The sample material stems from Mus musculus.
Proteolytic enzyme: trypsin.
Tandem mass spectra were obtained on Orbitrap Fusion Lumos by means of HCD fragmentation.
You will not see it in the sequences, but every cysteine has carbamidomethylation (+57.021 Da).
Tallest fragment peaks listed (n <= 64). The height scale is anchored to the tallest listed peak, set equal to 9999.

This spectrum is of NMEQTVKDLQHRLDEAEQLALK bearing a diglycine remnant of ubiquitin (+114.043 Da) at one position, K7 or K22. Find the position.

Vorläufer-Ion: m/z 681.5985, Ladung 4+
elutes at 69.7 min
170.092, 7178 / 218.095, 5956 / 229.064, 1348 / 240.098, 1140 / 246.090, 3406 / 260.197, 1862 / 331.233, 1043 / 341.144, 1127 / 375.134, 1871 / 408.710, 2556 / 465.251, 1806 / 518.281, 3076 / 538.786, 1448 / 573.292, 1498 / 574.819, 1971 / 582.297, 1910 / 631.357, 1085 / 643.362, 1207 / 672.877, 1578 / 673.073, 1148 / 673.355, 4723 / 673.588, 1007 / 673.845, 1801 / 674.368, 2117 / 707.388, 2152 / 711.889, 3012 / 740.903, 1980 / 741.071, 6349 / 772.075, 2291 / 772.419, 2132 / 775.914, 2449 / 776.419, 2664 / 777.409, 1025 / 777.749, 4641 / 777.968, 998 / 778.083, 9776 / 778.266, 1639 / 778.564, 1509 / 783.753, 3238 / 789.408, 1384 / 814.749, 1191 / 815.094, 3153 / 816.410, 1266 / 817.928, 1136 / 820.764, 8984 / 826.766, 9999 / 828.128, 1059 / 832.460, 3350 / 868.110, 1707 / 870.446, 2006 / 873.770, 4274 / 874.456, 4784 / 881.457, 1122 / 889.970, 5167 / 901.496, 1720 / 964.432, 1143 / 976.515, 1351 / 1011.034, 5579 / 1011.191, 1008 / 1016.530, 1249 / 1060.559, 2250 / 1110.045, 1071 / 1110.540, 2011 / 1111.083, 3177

Modification site K7, peptide NMEQTVK(gg)DLQHRLDEAEQLALK. Fits K7, not K22: y12++ at 711.889, y14++ at 832.460 and y15++ at 889.970.

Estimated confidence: 0.99
Assigned peaks:
* 826.766 = y20+++
* 741.071 = y18+++
* 218.095 = a2
* 1011.034 = y16++
* 889.970 = y15++
* 246.090 = b2
* 832.460 = y14++
* 783.753 = y19+++
* 1111.083 = y18++
* 711.889 = y12++
* 776.419 = y13++ isotope
* 775.914 = y13++
* 1060.559 = y17++
* 707.388 = y17+++
* 674.368 = y16+++
* 870.446 = y21+++
* 375.134 = b3
* 260.197 = y2
* 901.496 = y8
* 229.064 = b2-NH3
* 1016.530 = y9
* 643.362 = y11++
* 881.457 = y15-NH3++
* 331.233 = y3